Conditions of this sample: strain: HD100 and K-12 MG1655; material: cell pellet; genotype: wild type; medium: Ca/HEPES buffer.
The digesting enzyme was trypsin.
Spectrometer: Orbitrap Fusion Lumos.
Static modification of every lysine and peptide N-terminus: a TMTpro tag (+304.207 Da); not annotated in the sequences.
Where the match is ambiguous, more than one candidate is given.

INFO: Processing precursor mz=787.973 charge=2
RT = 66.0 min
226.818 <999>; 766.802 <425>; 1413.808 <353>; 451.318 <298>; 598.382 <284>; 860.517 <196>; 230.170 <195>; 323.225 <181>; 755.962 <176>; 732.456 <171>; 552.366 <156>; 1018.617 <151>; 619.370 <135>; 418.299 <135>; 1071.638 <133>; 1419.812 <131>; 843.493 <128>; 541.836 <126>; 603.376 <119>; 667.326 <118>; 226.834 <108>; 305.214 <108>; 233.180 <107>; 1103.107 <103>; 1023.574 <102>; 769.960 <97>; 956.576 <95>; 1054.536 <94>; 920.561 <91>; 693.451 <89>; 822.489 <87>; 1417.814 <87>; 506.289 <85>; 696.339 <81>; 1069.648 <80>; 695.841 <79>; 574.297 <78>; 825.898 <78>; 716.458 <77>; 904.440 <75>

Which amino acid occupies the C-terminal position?
That is lysine (K).

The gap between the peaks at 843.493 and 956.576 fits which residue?
Observed 113.083, residue mass 113.084, matched to leucine or isoleucine (L/I).

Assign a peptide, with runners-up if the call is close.
1) GGSLLGAYTK (very high)

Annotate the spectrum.
y_1 +K: 451.318
y_2 +T: 552.366
y_5 +GAY: 843.493
y_6 +L: 956.576
y_7 +L: 1069.648
b_3 +GGS: 506.289
b_4 +L: 619.370
b_5 +L: 732.456
b_7 +GA: 860.517
b_8 +Y: 1023.574
intact tag: 305.214